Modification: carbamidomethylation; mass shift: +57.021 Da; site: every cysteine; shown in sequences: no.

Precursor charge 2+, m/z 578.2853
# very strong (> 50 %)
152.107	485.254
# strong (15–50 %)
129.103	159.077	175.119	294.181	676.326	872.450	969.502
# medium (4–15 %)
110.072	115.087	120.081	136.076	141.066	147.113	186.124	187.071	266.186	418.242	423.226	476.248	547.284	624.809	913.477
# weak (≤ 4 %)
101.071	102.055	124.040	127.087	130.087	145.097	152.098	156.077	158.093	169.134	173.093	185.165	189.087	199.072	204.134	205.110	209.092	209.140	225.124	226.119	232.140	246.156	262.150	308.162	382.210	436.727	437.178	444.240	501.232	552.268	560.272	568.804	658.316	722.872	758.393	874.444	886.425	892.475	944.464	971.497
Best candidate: GEPK(cr)EEATAR
Posterior probability: 0.99
Not ruled out: n/a
Modified residues: crotonylation on K4
Theoretical neutral mass: 1154.5568 Da
Error: -0.6 ppm
Intensity explained: 56%
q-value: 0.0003
From protein: L-cystine transport system ATP-binding protein TcyN (tcyN, P37774)
Location: 115-124
Neutral mass: 1154.556 Da
Fragment matches: 102.06 -> Imm-E, 145.10 -> int AT-CO, 158.09 -> y1-NH3, 159.08 -> a2, 173.09 -> int AT, 175.12 -> y1, 187.07 -> b2, 246.16 -> y2, 266.19 -> int PK(cr)-CO, 294.18 -> int PK(cr), 418.24 -> y4, 423.23 -> int EPK(cr), 436.73 -> y7^2+, 476.25 -> y8-H2O^2+, 485.25 -> y8^2+, 547.28 -> y5, 552.27 -> int EPK(cr)E, 658.32 -> y6-H2O, 676.33 -> y6, 872.45 -> y7, 969.50 -> y8

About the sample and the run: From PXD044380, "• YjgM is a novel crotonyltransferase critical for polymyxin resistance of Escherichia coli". Species: Escherichia coli. The proteins were cleaved with trypsin. Mass spectrometer Q Exactive, fragmentation HCD.